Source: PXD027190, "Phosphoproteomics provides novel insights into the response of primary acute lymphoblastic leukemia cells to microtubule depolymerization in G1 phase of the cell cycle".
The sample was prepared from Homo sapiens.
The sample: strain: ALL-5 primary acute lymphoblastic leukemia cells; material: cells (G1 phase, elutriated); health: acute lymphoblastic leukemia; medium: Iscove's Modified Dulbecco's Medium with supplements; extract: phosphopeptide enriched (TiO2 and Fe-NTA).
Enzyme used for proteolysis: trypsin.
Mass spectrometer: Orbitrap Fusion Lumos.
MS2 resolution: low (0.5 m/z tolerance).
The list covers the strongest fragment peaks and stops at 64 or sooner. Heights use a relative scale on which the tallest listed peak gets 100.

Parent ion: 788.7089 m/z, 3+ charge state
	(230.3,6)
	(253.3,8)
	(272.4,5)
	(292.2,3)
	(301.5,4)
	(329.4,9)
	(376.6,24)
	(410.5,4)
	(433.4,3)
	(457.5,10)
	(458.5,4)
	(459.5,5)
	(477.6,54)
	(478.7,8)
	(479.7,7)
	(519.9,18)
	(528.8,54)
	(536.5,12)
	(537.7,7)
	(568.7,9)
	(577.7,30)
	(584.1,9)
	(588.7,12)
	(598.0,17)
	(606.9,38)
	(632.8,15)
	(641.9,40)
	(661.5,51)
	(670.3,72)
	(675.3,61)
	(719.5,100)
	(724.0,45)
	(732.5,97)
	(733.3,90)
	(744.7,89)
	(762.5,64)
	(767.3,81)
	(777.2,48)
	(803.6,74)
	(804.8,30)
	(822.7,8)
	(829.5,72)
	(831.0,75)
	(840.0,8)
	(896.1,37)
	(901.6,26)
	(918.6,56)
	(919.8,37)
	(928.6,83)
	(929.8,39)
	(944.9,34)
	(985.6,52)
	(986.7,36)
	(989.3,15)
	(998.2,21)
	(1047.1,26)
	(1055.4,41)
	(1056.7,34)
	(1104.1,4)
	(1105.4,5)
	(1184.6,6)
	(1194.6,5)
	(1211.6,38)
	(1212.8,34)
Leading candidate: [TMT6plex]-VQNEEVGPEHDS[Phospho]QETK[TMT6plex]
Conf.: 80%
Other possibilities: [TMT6plex]-VQNEEVGPEHDSQET[Phospho]K[TMT6plex] (confidence 15%)
Too few site-determining ions to place the modification firmly.
Protein: CapZ-interacting protein (RCSD1, Q6JBY9)
Observed mass: 2363.105 Da
Ions assigned under the best match: y2 at 477.6, y5 at 901.6, y7^2 at 577.7, y8^2 at 641.9, b1 at 329.4, b2 at 457.5, b5 at 829.5, b6 at 928.6, b7 at 985.6, b9 at 1211.6, b10^2 at 675.3, b11^2 at 732.5, b14^2 at 944.9, y2-H2O at 459.5, y5-H3PO4 at 803.6, y6-H3PO4 at 918.6, y8-H3PO4 at 1184.6, y8-H2O^2 at 632.8, b9-NH3 at 1194.6, b13-H3PO4^2 at 831.0, a1 at 301.5, b2 13C at 458.5, y2 13C at 478.7, b7 13C at 986.7, b9 13C at 1212.8